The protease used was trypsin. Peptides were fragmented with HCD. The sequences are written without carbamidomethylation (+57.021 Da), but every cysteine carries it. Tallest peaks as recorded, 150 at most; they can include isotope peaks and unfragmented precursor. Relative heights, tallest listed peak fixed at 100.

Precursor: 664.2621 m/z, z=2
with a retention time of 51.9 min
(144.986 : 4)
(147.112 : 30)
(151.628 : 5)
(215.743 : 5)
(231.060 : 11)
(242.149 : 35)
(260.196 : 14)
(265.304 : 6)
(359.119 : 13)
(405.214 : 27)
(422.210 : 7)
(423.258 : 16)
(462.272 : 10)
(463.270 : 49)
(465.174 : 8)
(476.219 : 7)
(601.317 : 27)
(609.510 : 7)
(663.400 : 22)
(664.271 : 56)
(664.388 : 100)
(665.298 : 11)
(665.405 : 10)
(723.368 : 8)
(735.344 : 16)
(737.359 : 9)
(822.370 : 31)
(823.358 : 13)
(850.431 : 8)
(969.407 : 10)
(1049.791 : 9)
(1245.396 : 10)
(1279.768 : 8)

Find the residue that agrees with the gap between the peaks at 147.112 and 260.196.
A difference of 113.084 is observed; it matches leucine or isoleucine (L/I), residue mass 113.084.

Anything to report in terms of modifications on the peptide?
Yes, modified as follows: oxidation on M4 and deamidation on N8.

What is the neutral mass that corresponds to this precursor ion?
It comes to 1326.510 Da, via (m/z − 1.00728) × 2.

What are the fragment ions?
[(147.11, "y1"), (260.20, "y2"), (735.34, "y6"), (822.37, "y7"), (969.41, "y8"), (231.06, "b2"), (359.12, "b3")]

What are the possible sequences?
- DDQM(+15.99)SACN(+0.98)EIK (95%)